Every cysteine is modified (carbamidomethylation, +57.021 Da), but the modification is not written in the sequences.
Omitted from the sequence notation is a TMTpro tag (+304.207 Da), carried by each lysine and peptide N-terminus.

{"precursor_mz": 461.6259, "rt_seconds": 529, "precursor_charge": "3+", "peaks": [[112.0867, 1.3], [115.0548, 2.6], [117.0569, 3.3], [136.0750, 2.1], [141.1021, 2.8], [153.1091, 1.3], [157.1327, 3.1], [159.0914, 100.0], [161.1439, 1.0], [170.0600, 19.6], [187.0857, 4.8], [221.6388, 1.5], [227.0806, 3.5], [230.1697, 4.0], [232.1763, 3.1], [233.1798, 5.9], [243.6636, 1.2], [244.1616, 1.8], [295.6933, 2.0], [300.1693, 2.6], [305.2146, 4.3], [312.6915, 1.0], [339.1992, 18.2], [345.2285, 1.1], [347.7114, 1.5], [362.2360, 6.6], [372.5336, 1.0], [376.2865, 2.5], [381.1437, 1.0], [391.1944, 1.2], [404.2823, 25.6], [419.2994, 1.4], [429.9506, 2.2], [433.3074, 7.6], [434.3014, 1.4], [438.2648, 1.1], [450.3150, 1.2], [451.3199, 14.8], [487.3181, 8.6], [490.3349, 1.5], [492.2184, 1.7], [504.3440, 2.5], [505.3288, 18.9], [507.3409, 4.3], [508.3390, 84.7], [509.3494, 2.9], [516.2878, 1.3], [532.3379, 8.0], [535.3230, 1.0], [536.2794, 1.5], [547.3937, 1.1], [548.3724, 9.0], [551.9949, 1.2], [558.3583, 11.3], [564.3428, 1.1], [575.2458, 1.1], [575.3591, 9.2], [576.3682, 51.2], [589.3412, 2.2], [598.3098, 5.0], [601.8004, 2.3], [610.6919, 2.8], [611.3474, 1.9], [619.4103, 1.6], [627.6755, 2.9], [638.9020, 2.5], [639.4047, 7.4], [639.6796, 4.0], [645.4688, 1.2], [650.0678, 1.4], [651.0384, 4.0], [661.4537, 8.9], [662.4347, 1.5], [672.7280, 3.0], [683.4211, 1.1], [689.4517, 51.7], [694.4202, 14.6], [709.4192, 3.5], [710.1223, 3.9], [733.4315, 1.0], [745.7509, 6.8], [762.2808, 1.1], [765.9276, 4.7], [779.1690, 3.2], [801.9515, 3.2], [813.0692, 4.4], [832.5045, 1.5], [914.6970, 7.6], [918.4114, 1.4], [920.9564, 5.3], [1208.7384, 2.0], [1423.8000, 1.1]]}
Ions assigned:
159.09: W immonium
508.34: y2
689.45: b4
576.37: b3
404.28: b1
505.33: b2
339.20: y3-NH3++
451.32: y1
694.42: y3
558.36: b3-H2O
548.37: a3
661.45: a4
487.32: b2-H2O
433.31: y1-H2O
305.21: cleaved tag
300.17: int LW
376.29: a1
347.71: y3++
Peptide candidates:
1. VTALWGK (confidence 99%)
Chemical formula: C53[13C]14H109N11[15N]4O15; Explained intensity: 67%; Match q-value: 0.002; Source protein: Hemoglobin subunit beta (HBB, P68871); Organism: Homo sapiens

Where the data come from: The sample was sourced from Homo sapiens. Sample details: run type: fraction series; material: spinal cord tissue; extract: high-pH reversed-phase peptide fraction; fraction: 43. The protease here was trypsin. Instrument: Orbitrap Astral, HCD.